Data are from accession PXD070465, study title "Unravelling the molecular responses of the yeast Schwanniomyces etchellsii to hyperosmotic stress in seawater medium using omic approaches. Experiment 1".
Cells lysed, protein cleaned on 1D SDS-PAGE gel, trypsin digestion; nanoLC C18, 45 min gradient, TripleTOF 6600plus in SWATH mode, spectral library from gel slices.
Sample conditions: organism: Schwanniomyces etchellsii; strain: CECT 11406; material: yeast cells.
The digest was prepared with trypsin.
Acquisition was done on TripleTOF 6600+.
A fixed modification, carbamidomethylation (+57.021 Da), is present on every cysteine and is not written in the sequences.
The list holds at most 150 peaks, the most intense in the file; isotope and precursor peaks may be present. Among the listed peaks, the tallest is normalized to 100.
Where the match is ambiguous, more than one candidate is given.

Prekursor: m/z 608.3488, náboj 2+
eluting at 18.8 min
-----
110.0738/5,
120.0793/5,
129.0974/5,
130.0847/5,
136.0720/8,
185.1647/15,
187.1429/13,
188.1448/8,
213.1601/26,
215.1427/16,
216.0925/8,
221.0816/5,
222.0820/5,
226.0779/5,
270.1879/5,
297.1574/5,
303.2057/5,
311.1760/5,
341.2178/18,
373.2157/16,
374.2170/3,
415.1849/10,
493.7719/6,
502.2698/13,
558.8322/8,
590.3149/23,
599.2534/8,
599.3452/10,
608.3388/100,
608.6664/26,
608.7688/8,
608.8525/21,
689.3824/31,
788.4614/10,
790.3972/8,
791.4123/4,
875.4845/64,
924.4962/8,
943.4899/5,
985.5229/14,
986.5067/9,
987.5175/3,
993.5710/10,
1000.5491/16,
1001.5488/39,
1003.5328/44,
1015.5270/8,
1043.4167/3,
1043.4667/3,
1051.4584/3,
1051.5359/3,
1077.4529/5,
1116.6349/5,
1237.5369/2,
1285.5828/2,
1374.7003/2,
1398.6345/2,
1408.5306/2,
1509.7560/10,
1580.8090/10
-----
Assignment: VLQSVVDQISK
Probability correct: 99%
Lower-ranked matches: none in contention
Chemical formula: C53H94N14O18 | Calculated mass: 1214.6871 Da | Mass error: -3.3 ppm
Matched peaks: 875.4845: y8, 1003.5328: y9, 689.3824: y6, 213.1601: b2, 590.3149: y5, 341.2178: b3, 185.1647: a2, 985.5229: y9-H2O, 502.2698: y9²⁺, 599.3452: prec-H2O²⁺, 788.4614: y7, 986.5067: y9-NH3, 130.0847: y1-NH3, 1116.6349: y10, 987.5175: y9-NH3 M+1